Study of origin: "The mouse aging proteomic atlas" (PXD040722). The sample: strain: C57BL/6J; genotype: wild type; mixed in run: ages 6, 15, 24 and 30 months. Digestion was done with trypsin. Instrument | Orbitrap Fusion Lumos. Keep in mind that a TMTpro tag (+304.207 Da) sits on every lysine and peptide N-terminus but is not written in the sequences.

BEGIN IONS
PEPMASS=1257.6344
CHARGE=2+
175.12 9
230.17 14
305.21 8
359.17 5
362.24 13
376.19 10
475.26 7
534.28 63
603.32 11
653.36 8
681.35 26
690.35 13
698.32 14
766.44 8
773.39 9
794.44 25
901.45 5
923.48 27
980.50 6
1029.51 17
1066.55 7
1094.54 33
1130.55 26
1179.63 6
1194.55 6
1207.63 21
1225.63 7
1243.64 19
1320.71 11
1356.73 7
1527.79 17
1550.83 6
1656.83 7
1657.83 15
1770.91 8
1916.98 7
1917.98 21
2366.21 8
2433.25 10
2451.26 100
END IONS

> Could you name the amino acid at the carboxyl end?
Arginine (R).

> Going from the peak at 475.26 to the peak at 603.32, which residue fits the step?
The gap comes to 128.06. The residue that fits is glutamine (Q), residue mass 128.06.

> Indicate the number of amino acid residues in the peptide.
Peptide length = 21 residues.

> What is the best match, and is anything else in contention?
GGDFLEGNIITGAQM[Oxidation]SQVNSR (very high)

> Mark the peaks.
ion	m/z
b3	534.28
b8	1094.54
b6	923.48
b4	681.35
y11-64	1130.55
b5	794.44
b9	1207.63
y12-64	1243.64
y10-64	1029.51
y15-64	1527.79
b1	362.24
y6	690.35
y5	603.32
b10	1320.71
y3	376.19
y7-64	773.39
y1	175.12
a5	766.44
whole tag	305.21
a4	653.36
y4	475.26
y16-64	1656.83
y13-64	1356.73
y18-64	1916.98
a8	1066.55
p-64^2	1225.63
b7	980.50
y11	1194.55
a9	1179.63
y3-17	359.17
y8-64	901.45

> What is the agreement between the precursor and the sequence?
The error is +1.5 ppm relative to the theoretical m/z of 1257.6325.

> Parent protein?
Peroxisomal acyl-coenzyme A oxidase 1 (Acox1, Q9R0H0), residues 571 to 591 (not unique: other genes encoding it, 1).